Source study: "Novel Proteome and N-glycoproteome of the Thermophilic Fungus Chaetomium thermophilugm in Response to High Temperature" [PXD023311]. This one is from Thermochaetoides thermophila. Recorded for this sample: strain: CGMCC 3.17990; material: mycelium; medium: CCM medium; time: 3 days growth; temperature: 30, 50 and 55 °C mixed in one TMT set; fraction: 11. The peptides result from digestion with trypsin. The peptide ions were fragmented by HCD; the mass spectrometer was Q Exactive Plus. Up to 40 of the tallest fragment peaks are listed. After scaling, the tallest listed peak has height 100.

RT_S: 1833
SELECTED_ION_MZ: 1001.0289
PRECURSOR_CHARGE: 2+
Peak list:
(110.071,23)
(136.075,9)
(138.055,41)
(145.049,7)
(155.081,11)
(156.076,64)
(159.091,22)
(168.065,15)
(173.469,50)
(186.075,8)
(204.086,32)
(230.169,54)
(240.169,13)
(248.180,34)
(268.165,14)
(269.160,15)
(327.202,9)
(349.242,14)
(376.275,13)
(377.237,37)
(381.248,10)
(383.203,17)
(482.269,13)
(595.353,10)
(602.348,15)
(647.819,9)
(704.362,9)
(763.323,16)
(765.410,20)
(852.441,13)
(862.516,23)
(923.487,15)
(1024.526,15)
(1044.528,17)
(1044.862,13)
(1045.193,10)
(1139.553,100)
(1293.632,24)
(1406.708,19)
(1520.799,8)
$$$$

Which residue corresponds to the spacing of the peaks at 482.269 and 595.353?
Peak-to-peak difference 113.084; matches leucine or isoleucine (L/I), residue mass 113.084.

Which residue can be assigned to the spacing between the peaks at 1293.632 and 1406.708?
The difference is 113.076, which corresponds to leucine or isoleucine (L/I), residue mass 113.084.

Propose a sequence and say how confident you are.
(+229.16)-FPGAYSATDPGILVNIH (prob. 0.99)

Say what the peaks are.
156.076 [y1], 269.160 [y2], 383.203 [y3], 482.269 [y4], 595.353 [y5], 862.516 [y8], 377.237 [b1], 602.348 [b4], 765.410 [b5], 852.441 [b6], 923.487 [b7], 1024.526 [b8], 1139.553 [b9], 1293.632 [b11], 1406.708 [b12], 349.242 [a1], 155.081 [int. PG], 268.165 [int. PGI], 327.202 [int. LVN], 381.248 [int. PGIL], 110.071 [imm H], 136.075 [imm Y], 230.169 [cleaved tag]

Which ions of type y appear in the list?
y1, y2, y3, y4, y5 and y8.

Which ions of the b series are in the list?
b1, b4, b5, b6, b7, b8, b9, b11 and b12.

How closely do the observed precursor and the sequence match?
Against the calculated m/z of 1001.0358, the error is -6.9 ppm.

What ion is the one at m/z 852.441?
m/z 852.441 represents b6, namely the first 6 residues (FPGAYS), charge 1+.